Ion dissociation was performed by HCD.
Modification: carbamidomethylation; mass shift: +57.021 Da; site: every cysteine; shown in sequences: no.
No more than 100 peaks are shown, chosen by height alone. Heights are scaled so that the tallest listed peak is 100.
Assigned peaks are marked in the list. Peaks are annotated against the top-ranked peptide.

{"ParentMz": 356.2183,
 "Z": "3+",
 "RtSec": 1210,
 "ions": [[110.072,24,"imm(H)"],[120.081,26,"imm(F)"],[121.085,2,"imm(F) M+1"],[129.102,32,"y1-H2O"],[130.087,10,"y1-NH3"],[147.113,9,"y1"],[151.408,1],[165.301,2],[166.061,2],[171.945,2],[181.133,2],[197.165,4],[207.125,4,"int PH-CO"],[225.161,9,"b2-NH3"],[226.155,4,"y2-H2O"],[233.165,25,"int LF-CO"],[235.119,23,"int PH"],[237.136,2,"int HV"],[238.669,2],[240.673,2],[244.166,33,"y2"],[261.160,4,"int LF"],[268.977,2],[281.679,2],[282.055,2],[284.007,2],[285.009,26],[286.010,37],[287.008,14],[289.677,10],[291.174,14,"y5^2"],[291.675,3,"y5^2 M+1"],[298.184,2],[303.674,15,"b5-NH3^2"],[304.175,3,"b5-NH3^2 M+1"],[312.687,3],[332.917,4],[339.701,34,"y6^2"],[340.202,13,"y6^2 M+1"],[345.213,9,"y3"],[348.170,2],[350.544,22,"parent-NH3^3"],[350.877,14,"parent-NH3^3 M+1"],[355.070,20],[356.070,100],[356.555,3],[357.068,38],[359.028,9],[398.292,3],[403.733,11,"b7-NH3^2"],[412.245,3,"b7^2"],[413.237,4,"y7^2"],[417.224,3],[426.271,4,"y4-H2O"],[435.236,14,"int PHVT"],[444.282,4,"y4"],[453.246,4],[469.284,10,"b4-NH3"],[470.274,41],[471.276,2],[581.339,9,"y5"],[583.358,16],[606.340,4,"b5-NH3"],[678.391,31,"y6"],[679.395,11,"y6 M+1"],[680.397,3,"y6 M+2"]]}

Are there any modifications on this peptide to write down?
Nope.

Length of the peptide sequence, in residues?
Residue count: 9.

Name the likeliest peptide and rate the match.
#1 KLFPHVTPK [99%]

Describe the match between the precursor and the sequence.
Taking 356.2184 as the calculated m/z, the error equals -0.4 ppm.

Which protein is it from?
Ceramide transfer protein (CERT1, Q9Y5P4), residues 226 to 234.